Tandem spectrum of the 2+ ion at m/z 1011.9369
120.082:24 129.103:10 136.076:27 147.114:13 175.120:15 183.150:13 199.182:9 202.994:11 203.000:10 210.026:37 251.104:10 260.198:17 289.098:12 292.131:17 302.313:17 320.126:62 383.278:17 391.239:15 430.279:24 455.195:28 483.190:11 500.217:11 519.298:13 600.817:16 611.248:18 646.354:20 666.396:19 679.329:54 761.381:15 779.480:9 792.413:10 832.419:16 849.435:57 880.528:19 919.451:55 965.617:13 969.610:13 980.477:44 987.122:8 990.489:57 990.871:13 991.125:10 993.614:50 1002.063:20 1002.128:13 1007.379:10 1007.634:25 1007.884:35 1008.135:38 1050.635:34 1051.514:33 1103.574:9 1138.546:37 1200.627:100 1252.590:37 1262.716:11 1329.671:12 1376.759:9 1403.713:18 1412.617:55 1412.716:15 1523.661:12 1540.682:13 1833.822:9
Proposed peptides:
#1 FGDYQC[+57.0215]NSAMGIC[+57.0215]QMLK - 99%
PTMs: carbamidomethylation on C6 and carbamidomethylation on C13; Formula: C84H131N23O27S4; Precursor mass error: +6.2 ppm; Cleavages seen: 14 of 16; Precursor neutral mass: 2021.859 Da
Ion assignments:
- 120.082: F immonium
- 129.103: y1-H2O
- 136.076: Y immonium
- 147.114: y1
- 260.198: y2
- 292.131: a3
- 320.126: b3
- 391.239: y3
- 455.195: a4
- 483.190: b4
- 519.298: y4
- 611.248: b5
- 679.329: y5
- 792.413: y6
- 849.435: y7
- 980.477: y8
- 1051.514: y9
- 1138.546: y10
- 1252.590: y11
- 1412.617: y12
- 1523.661: y13-NH3
- 1540.682: y13

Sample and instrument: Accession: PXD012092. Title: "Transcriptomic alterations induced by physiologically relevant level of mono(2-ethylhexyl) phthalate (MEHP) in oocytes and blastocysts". This one is from Bos taurus. The study tests whether a physiologically relevant residual level of MEHP (20 nM) during in vitro maturation of bovine oocytes alters the oocytes and the blastocysts derived from them. The oocytes were matured with or without MEHP for 22 h, and a feasibility proteomic comparison was made on pools of 200 mature oocytes per group (control and MEHP). Recorded for this sample: material: in vitro matured oocytes (pool of 200). Proteins were digested with trypsin. Which instrument? Q Exactive.